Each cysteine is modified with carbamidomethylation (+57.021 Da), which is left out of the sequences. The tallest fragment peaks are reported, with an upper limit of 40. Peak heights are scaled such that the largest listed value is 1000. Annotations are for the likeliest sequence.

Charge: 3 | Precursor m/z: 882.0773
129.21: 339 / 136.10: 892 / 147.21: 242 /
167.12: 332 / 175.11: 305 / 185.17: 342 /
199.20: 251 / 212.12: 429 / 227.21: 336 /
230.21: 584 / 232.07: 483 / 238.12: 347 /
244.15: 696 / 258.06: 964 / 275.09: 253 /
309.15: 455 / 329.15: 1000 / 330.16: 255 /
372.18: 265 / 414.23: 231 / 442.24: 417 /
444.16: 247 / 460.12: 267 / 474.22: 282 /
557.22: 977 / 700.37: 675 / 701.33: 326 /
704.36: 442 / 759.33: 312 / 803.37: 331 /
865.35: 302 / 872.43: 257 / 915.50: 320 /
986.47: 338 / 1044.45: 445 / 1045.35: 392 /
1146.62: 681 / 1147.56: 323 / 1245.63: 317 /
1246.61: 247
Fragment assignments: 175.11 is y1 | 474.22 is y4 | 700.37 is y6 | 915.50 is y8 | 986.47 is y9 | 1146.62 is y10 | 1245.63 is y11 | 1044.45 is y18²⁺ | 258.06 is b2 | 329.15 is b3 | 442.24 is b4 | 557.22 is b5 | 230.21 is a2 | 414.23 is a4 | 865.35 is b8 or b15²⁺ | 136.10 is Imm-Y | 701.33 is y6 iso1 | 1147.56 is y10 iso1 | 1246.61 is y11 iso1
Best hit: PCALDPPNPNCYVCASKPEVTVR, probability 99%
Mods: only the fixed ones | Calculated monoisotopic mass: 2643.2244 Da | Precursor mass error: -5.4 ppm | Bonds covered: 11 of 22 | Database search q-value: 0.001 | Source protein: SUMO-activating enzyme subunit 2 (UBA2, Q9UBT2) | Organism: Homo sapiens | Measured neutral mass: 2643.210 Da | Specificity: one end was not made by the enzyme | Order taken from the database: P1-C2, P6-Y12, S16-K17, P18-E19, V20-V22

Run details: Material from Homo sapiens was analysed. Recorded for this sample: run type: fraction series; strain: HCCLM3; material: cultured cells; health: hepatocellular carcinoma; medium: DMEM with 10% fetal bovine serum; extract: whole-cell lysate tryptic peptides, high-pH reversed-phase fractionated; fraction: 1. Peptides were generated by digestion with trypsin. Mass spectrometer Q Exactive HF, fragmentation HCD. Low-resolution MS/MS; allow 0.5 m/z on fragment masses.